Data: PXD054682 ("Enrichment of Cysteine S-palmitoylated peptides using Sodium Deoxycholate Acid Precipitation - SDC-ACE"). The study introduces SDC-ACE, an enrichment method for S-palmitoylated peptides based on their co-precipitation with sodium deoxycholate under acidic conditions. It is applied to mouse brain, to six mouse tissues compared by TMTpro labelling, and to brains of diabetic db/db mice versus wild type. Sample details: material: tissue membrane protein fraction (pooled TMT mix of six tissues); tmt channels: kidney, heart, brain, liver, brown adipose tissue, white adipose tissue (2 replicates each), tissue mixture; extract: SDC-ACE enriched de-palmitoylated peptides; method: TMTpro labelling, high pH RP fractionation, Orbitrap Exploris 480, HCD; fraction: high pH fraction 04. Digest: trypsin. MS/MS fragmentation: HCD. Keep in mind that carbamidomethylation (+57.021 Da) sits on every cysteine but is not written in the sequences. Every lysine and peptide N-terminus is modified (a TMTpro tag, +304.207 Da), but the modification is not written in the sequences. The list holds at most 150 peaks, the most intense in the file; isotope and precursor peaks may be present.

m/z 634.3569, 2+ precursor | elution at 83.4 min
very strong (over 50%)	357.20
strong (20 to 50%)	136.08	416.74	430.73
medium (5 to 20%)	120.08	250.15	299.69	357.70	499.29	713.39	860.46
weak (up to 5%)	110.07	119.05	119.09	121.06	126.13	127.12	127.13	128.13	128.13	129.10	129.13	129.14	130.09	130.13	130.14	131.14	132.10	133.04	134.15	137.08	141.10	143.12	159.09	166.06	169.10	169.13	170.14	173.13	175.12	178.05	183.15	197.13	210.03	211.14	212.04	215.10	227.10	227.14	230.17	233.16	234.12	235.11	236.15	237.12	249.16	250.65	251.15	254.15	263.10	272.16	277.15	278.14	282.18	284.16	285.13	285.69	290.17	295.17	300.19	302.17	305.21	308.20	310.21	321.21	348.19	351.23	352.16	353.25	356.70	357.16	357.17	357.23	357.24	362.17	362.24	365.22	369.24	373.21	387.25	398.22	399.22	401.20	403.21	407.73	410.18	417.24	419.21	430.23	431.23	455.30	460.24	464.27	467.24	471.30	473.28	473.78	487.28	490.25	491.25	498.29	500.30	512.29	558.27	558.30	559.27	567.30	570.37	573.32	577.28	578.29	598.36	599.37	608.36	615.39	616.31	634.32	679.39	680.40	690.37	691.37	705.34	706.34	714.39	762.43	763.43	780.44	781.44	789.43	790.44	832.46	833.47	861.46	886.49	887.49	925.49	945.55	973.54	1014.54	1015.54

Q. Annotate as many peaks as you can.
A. 295.17 is y2, 362.24 is b1, 499.29 is b2, 598.36 is b3, 713.39 is b4, 357.20 is b4(2+), 860.46 is b5, 430.73 is b5(2+), 973.54 is b6, 487.28 is b6(2+), 277.15 is y2-18, 348.19 is b4-18(2+), 471.30 is a2, 570.37 is a3, 832.46 is a5, 945.55 is a6, 215.10 is internal VD, 235.11 is internal DF-28, 263.10 is internal DF, 352.16 is internal HVD, 362.17 is internal VDF, 110.07 is imm. H, 120.08 is imm. F, 136.08 is imm. Y, 305.21 is intact tag, 126.13 is reporter ion, 127.12 is reporter ion, 127.13 is reporter ion, 128.13 is reporter ion, 128.13 is reporter ion, 129.13 is reporter ion, 129.14 is reporter ion, 130.13 is reporter ion, 130.14 is reporter ion, 131.14 is reporter ion, 134.15 is reporter ion, 137.08 is imm. Y M+1, 357.70 is b4(2+) M+1, 431.23 is b5(2+) M+1, 500.30 is b2 M+1, 599.37 is b3 M+1, 714.39 is b4 M+1, 833.47 is a5 M+1, 861.46 is b5 M+1

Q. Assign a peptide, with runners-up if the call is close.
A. GHVDFIYL, firm

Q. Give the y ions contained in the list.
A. y2.

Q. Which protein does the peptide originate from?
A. Evolutionarily conserved signaling intermediate in Toll pathway, mitochondrial (Ecsit, Q9QZH6, Mus musculus), residues 105 to 112.